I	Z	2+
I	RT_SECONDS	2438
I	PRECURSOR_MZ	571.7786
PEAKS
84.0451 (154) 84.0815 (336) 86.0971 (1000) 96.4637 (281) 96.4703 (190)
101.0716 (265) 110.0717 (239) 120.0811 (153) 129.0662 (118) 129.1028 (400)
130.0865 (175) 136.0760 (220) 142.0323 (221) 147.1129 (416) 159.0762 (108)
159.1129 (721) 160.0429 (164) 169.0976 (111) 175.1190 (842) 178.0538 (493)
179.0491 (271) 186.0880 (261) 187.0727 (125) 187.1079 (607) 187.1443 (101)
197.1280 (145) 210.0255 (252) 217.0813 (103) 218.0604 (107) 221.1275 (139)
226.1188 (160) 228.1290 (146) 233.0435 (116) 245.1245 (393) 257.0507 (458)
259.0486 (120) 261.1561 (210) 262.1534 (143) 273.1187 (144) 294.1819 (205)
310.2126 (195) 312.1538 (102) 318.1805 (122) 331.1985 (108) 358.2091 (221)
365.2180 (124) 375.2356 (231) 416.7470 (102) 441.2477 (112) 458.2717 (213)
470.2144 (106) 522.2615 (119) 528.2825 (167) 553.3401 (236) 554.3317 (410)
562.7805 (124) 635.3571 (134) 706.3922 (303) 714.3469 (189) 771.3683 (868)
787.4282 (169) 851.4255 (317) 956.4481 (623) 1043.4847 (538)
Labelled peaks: [(147.1129, "y1 +K"), (294.1819, "y2 +F"), (365.2180, "y3 +A"), (528.2825, "y4 +Y"), (714.3469, "y6 +GE"), (771.3683, "y7 +G"), (956.4481, "y9 +GQ"), (1043.4847, "y10 +S"), (187.1079, "b2 +VS"), (129.1028, "y1-H2O"), (130.0865, "y1-NH3"), (470.2144, "y9-NH3^2"), (169.0976, "b2-H2O"), (226.1188, "b3-H2O"), (159.1129, "a2"), (273.1187, "int SGQ"), (84.0451, "imm E-H2O"), (84.0815, "imm K-NH3"), (101.0716, "imm Q"), (120.0811, "imm F"), (136.0760, "imm Y")]
Hits: {"VSGQGGEYAFK": 0.99}
Mods: none; Chemical formula: C51H75N13O17; Mass error: +2.0 ppm; Cleavages seen: 8 of 10; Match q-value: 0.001; Protein match: non-specific serine/threonine protein kinase (WBGene00090252, A0A2A6BQ92); Location: 34-44; Precursor neutral mass: 1141.543 Da; Order not fixed by the main ion series: G3-Q4, G6-E7

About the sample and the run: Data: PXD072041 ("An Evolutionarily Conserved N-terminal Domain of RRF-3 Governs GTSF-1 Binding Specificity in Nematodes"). The study covers Caenorhabditis briggsae and Pristionchus pacificus. Recorded for this sample: material: whole animals (gravid adults); genotype: wild type; treatment: IgG control (rabbit IgG); time: adult; extract: immunoprecipitation. Proteolytic enzyme: trypsin. The instrument in this experiment was Q Exactive Plus; ions were fragmented by HCD.